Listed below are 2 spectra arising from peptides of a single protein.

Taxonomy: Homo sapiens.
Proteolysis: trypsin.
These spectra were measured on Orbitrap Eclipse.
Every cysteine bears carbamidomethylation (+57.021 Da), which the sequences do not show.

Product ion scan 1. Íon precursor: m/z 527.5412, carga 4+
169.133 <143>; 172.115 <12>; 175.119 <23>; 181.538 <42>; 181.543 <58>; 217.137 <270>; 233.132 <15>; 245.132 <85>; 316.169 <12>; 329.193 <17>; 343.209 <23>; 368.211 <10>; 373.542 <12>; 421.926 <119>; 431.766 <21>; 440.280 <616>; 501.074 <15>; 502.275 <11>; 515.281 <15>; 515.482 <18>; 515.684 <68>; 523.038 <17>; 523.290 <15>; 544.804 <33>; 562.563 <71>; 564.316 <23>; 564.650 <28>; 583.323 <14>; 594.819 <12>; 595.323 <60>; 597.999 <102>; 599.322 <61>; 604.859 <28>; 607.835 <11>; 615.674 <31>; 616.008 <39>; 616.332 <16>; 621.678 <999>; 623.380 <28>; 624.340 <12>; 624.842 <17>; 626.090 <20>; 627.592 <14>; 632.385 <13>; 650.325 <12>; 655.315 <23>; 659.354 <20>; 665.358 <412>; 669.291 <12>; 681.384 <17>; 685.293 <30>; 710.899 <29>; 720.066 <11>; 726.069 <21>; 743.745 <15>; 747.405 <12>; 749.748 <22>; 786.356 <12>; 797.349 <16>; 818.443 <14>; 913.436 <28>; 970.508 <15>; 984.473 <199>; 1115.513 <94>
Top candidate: IMATNRPDTLDPALLRPGR
Estimated confidence: very high
Marked peaks: 175.119 is y1 | 217.137 is a2 | 245.132 is b2 | 316.169 is b3 | 329.193 is y3 | 431.766 is y8-NH3^2 | 440.280 is y8^2 | 523.038 is prec-H2O^4 | 523.290 is prec-NH3^4 | 564.316 is y15^3 | 564.650 is y15^3+i | 597.999 is y16^3 | 604.859 is y11^2 | 621.678 is y17^3 | 665.358 is y18^3 | 710.899 is y13^2

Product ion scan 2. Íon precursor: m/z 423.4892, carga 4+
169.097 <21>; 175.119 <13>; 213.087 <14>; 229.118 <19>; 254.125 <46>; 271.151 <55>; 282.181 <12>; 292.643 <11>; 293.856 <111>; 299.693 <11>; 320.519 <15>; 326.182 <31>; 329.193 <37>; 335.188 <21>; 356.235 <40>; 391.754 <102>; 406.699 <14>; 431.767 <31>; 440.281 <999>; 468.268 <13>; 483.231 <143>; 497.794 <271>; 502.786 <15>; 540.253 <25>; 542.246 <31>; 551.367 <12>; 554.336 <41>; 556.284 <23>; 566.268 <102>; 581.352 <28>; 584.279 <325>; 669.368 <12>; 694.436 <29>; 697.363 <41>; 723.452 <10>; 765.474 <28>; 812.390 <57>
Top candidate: NRPDTLDPALLRPGR
Estimated confidence: very high
Marked peaks: 169.097 is internal PA | 175.119 is y1 | 213.087 is internal PD | 229.118 is internal LD | 254.125 is b2-NH3 | 271.151 is b2 | 282.181 is internal PAL | 292.643 is b5^2 | 293.856 is y8^3 | 299.693 is y5^2 | 329.193 is y3 | 356.235 is y6^2 | 391.754 is y7^2 | 406.699 is b7^2 | 431.767 is y8-NH3^2 | 440.281 is y8^2 | 468.268 is y4-NH3 | 483.231 is b4 | 497.794 is y9^2 | 542.246 is internal PDTLD | 551.367 is internal PALLR | 554.336 is y10^2 | 556.284 is a5 | 566.268 is b5-H2O | 581.352 is y5-NH3 | 584.279 is b5 | 669.368 is a6 | 694.436 is y6-NH3 | 697.363 is b6 | 765.474 is y7-NH3 | 812.390 is b7

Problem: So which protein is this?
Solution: 26S proteasome regulatory subunit 10B (PSMC6, P62333).

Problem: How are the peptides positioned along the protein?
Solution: IMATNRPDTLDPALLRPGR (276-294), NRPDTLDPALLRPGR (280-294).

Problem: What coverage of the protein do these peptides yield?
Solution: They account for 19 of the protein's 389 residues (5%).